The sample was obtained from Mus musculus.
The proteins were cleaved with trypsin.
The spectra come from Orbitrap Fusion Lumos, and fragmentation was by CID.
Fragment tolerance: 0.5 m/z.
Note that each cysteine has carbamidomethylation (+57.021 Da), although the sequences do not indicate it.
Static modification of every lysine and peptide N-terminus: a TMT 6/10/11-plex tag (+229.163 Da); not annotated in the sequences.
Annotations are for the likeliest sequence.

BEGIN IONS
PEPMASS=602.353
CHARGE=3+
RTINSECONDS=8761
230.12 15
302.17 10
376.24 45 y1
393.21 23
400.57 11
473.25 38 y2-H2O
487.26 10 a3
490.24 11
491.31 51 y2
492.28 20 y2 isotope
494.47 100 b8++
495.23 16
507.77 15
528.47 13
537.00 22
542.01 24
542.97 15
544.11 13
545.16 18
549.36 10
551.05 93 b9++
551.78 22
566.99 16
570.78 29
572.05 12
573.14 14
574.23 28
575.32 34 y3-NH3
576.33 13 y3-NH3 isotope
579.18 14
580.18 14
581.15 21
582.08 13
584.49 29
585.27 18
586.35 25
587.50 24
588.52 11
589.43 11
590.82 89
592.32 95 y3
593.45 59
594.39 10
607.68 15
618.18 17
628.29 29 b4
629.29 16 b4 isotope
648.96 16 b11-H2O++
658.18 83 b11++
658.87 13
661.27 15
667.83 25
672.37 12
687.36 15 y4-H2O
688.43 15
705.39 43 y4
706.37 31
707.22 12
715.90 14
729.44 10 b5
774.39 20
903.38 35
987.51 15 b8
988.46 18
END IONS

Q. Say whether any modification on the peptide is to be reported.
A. None.

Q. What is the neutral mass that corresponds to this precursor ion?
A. A neutral mass of 1804.037 Da follows from (m/z − 1.00728) × 3.

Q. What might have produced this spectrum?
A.
  DAVITSNGLLTDK (0.99)